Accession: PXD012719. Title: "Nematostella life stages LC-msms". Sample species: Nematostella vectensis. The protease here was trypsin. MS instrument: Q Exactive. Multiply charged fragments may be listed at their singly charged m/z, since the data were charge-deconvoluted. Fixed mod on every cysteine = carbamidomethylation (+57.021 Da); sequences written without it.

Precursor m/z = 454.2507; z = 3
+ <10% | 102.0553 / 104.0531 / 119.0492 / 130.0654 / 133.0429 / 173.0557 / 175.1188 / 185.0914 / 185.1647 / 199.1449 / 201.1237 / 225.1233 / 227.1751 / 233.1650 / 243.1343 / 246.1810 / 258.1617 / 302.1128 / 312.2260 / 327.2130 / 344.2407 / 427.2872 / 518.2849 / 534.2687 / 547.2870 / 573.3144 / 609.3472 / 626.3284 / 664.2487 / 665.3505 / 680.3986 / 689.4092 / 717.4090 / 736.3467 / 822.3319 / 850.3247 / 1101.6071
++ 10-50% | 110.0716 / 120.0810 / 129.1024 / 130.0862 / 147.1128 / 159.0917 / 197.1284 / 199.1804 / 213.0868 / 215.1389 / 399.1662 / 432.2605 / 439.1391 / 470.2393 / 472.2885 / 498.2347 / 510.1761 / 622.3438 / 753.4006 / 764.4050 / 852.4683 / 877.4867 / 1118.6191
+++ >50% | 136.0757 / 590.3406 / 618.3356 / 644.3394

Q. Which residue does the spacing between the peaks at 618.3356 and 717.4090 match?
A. Difference 99.0734, in line with valine (V) (residue mass 99.0684).

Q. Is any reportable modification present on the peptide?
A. None to report.

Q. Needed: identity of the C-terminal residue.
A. Lysine (K)

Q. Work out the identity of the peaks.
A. y1 (147.1128), y2 (246.1810), y3 (432.2605), y4 (547.2870), y5 (644.3394), b3 (327.2130), b5 (618.3356), b6 (717.4090), y1-H2O (129.1024), y1-NH3 (130.0862), y5-H2O (626.3284), a5 (590.3406), a6 (689.4092), int(PDW) (399.1662), int(VPDW) (498.2347), Imm-Y (136.0757), Imm-W (159.0917)

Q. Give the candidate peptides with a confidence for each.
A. RIGQYVPDWVK 99%